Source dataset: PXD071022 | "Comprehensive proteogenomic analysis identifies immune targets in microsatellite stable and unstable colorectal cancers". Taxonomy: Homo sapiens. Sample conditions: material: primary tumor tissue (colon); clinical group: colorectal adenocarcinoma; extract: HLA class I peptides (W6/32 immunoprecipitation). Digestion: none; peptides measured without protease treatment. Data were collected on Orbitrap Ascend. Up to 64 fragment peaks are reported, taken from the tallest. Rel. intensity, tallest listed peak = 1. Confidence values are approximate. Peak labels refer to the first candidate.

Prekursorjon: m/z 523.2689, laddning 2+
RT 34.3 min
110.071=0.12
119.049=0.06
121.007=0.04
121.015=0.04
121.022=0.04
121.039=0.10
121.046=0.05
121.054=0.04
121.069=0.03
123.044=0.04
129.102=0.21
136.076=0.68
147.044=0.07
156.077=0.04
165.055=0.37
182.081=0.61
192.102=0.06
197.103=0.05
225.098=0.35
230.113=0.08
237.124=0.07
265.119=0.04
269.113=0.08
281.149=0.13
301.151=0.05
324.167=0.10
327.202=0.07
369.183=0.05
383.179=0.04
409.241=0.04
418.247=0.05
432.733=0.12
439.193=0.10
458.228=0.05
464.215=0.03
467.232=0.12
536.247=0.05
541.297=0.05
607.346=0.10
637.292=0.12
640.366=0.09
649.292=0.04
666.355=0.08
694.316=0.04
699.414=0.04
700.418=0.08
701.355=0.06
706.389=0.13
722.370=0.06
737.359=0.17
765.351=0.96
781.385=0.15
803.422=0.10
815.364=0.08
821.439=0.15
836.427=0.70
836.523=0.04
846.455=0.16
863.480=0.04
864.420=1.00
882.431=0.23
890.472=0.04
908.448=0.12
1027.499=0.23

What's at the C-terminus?
Tyrosine, i.e. Y.

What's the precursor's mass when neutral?
1044.523 Da, i.e. (m/z − 1.00728) × 2.

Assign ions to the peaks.
y1 = 182.081 | y2 = 281.149 | y3 = 409.241 | y5 = 607.346 | y6 = 722.370 | y7 = 821.439 | b2 = 225.098 | b3 = 324.167 | b4 = 439.193 | b5 = 536.247 | b6 = 637.292 | b8^2 = 432.733 | b8-H2O = 846.455 | a2 = 197.103 | internal-PTK = 327.202 | Imm-H = 110.071 | Imm-Y = 136.076

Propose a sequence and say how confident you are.
SHVDPTKVY (99%)